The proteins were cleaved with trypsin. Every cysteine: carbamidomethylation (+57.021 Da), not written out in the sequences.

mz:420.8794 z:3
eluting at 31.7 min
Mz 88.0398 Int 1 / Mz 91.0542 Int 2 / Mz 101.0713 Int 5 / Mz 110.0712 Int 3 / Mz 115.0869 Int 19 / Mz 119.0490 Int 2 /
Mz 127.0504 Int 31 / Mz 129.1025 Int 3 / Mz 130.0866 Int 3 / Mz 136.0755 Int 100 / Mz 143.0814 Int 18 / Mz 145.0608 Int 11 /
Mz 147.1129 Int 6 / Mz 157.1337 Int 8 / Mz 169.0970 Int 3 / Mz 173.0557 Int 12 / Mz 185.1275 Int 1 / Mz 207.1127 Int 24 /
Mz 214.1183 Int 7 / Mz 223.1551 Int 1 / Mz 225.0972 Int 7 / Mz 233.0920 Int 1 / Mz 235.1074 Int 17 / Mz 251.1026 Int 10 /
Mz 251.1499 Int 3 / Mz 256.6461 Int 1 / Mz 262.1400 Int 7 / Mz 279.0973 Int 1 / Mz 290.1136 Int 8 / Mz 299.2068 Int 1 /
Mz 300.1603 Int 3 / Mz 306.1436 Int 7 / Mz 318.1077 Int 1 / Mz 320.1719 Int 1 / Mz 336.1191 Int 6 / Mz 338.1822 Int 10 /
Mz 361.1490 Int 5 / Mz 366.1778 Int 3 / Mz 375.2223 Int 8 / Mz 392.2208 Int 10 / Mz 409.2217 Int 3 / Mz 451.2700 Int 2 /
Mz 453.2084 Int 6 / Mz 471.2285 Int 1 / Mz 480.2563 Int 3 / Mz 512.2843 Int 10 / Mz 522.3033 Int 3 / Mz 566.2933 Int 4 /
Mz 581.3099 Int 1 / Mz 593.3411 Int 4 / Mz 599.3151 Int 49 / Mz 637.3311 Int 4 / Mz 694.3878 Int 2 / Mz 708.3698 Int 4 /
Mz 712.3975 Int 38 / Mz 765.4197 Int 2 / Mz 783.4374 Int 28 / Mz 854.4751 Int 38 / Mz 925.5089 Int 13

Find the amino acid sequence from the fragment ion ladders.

Charge 3+ and m/z 420.8794 put the neutral mass of the precursor at 1259.616 Da.

y series (read from the C-terminus; start 19.018, water plus a proton):
y1 147.1129: +128.0951 = K
y2 262.1400: +115.0271 = D
y3 375.2223: +113.0823 = L/I
y4 512.2843: +137.0620 = H
y5 599.3151: +87.0308 = S
y6 712.3975: +113.0824 = L/I
y7 783.4374: +71.0399 = A
y8 854.4751: +71.0377 = A
y9 925.5089: +71.0338 = A
How far from the last y ion to MH+? 335.11 = an unassigned stretch

In the b series, reading runs from the N-terminus and begins at a proton (1.007):
b2 173.0557: +172.0484 = a gap that fits D + G (order open)
b3 336.1191: +163.0634 = Y

Reading, N- to C-terminus: <gap 172.0484>YAAALSHLDK (unresolved stretches are given as masses). L stands for leucine or isoleucine, which have the same mass.

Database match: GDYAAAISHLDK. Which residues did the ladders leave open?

The gap of 172.0484 is GD, calculated 172.048.
Whole peptide: calculated 1259.615 Da, measured 1259.616.

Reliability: 99%
Fragment assignments: 147.11 [y1] | 262.14 [y2] | 375.22 [y3] | 512.28 [y4] | 256.65 [y4^2] | 599.32 [y5] | 300.16 [y5^2] | 712.40 [y6] | 783.44 [y7] | 392.22 [y7^2] | 854.48 [y8] | 925.51 [y9] | 173.06 [b2] | 336.12 [b3] | 129.10 [y1-H2O] | 130.09 [y1-NH3] | 581.31 [y5-H2O] | 694.39 [y6-H2O] | 765.42 [y7-H2O] | 318.11 [b3-H2O] | 145.06 [a2] | 115.09 [int. AA-CO] | 143.08 [int. AA] | 157.13 [int. AI-CO] | 185.13 [int. AI] | 207.11 [int. YA-CO] | 214.12 [int. AAA] | 223.16 [int. HL-CO] | 225.10 [int. SH] | 235.11 [int. YA] | 251.10 [int. DY-CO] | 251.15 [int. HL] | 279.10 [int. DY] | 306.14 [int. YAA] | 320.17 [int. ISH-H2O] | 338.18 [int. ISH] | 366.18 [int. HLD] | 409.22 [int. AISH] | 451.27 [int. ISHL] | 453.21 [int. SHLD] | 88.04 [Imm-D] | 110.07 [Imm-H] | 136.08 [Imm-Y]